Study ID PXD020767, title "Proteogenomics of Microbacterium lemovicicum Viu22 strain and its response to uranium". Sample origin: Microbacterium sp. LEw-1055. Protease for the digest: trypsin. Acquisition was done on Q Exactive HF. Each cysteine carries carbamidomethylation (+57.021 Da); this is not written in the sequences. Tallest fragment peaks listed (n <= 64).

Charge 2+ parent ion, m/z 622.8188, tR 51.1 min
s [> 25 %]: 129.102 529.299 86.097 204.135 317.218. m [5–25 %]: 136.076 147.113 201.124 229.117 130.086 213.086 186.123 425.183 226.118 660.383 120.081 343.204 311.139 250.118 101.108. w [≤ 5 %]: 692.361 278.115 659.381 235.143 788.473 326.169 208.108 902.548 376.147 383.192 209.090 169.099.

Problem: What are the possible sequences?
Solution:
* KNYFYPDLGK: high, 99%

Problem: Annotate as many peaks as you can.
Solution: 86.097 imm. L/I; 101.108 a1; 120.081 imm. F; 129.102 y1-18; 130.086 y1-17; 136.076 imm. Y; 147.113 y1; 186.123 y2-18; 201.124 internal-DL-28; 204.135 y2; 213.086 internal-PD; 226.118 b2-17; 229.117 internal-DL; 250.118 internal-NY-28; 278.115 internal-NY; 311.139 internal-YF; 317.218 y3; 326.169 internal-PDL; 383.192 internal-PDLG; 425.183 internal-NYF; 529.299 y5; 692.361 y6

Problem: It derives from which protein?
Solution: Aspartyl/glutamyl-tRNA(Asn/Gln) amidotransferase subunit B (gatB, A0A2T7WN55, Microbacterium testaceum), residues 97 to 106 (shared; other genes: 1).

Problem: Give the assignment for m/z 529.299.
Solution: Assignment for m/z 529.299: y5, i.e. the last 5 residues (PDLGK), charge 1+.